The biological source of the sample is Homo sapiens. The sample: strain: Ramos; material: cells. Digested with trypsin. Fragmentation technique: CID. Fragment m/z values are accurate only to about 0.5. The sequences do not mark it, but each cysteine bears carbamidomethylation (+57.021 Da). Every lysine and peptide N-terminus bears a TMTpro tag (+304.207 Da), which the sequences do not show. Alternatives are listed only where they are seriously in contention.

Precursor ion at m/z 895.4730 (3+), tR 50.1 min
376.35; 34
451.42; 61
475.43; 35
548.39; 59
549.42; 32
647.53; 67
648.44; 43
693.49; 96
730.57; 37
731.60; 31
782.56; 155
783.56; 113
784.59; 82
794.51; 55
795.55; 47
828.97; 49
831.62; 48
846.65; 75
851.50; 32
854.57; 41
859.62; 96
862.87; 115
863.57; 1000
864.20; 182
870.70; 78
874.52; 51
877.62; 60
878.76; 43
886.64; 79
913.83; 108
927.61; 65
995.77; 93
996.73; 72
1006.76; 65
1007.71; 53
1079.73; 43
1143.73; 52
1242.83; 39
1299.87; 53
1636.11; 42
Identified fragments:
m/z 451.42: y1 +K
m/z 927.61: y5
m/z 693.49: y9^2
m/z 913.83: y14^2
m/z 376.35: b1 +A
m/z 475.43: b2 +V
m/z 730.57: b5 +PSA
m/z 859.62: b6 +E
m/z 1299.87: b11
m/z 870.70: b15-18^2
m/z 831.62: a6
Ranked matches:
- AVPSAEPQAGSPM(ox)TLSCQTK (90%)
Modified residues: oxidation on M13
Formula: C101[13C]14H192N26[15N]4O38S2
Precursor error: +6.2 ppm
Cleavages seen: 7 of 19
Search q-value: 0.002
Species: Homo sapiens
Observed mass: 2683.397 Da
Order taken from the database: P3-A5, P7-S11, P12-L15, S16-T19